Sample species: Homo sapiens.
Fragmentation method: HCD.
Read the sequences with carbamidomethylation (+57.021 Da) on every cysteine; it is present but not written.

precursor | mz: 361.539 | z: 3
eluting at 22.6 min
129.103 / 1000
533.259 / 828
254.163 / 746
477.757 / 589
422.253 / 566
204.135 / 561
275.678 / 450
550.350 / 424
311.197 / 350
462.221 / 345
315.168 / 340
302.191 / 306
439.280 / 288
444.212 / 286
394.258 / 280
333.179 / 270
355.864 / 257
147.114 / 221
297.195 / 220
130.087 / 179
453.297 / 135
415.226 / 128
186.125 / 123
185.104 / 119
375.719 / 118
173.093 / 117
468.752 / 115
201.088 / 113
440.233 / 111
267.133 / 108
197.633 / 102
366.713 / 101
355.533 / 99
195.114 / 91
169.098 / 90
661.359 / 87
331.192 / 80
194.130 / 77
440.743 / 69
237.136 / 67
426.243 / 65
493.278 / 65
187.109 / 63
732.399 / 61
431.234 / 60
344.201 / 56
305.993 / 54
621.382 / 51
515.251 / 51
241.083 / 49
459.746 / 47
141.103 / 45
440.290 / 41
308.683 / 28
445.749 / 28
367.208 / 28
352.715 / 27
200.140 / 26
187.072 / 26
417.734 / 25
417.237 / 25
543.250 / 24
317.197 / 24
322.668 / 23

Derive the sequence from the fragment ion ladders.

At charge 3+, a precursor m/z of 361.539 gives a neutral mass of 1081.595 Da.

y series, read from the C-terminus, beginning at water plus a proton (19.018):
y1 147.114: +128.096 = K
y2 204.135: +57.021 = G
y3 333.179: +129.044 = E
y4 462.221: +129.042 = E
y5 533.259: +71.038 = A
y6 661.359: +128.100 = K
y7 732.399: +71.040 = A
Step from the final y ion to the whole peptide (MH+): 350.20 = a gap of unknown composition

b ladder, starting at 1.007 for a proton, read from the N-terminus:
b2 254.163: +253.156 = a gap that could be P + R
b4 422.253: +168.090 = a gap that could be A + P
b5 550.350: +128.097 = K
b6 621.382: +71.032 = A

From b 254.163, y 732.399 and the neutral mass: 97.05 = P

What the steps support is (253.156 Da)PAKAEEGK; they leave the rest open.

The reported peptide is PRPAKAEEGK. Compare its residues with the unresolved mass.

253.156 Da is PR, whose residues add up to 253.154.
Its calculated mass is 1081.588 Da, and the precursor gives 1081.595.

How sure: almost certain, 99%
Peak assignments:
- y1-H2O, 129.103
- y1-NH3, 130.087
- int. PA-CO, 141.103
- y1, 147.114
- int. PA, 169.098
- int. AE-CO, 173.093
- y2-H2O, 186.125
- int. EG, 187.072
- y2-NH3, 187.109
- int. AK, 200.140
- int. AE, 201.088
- y2, 204.135
- b2-NH3, 237.136
- b2, 254.163
- y5++, 267.133
- b5++, 275.678
- int. PAK, 297.195
- b6-H2O++, 302.191
- b6++, 311.197
- y3-H2O, 315.168
- y6-NH3++, 322.668
- y3, 333.179
- precursor-H2O+++, 355.533
- precursor-NH3+++, 355.864
- b7-H2O++, 366.713
- b7-NH3++, 367.208
- b7++, 375.719
- a4, 394.258
- y8++, 415.226
- b4, 422.253
- b8-H2O++, 431.234
- y4-H2O, 444.212
- int. RPAK, 453.297
- b9-H2O++, 459.746
- y4, 462.221
- b9++, 468.752
- y9++, 493.278
- y5-H2O, 515.251
- y5, 533.259
- b5, 550.350
- b6, 621.382
- y6, 661.359
- y7, 732.399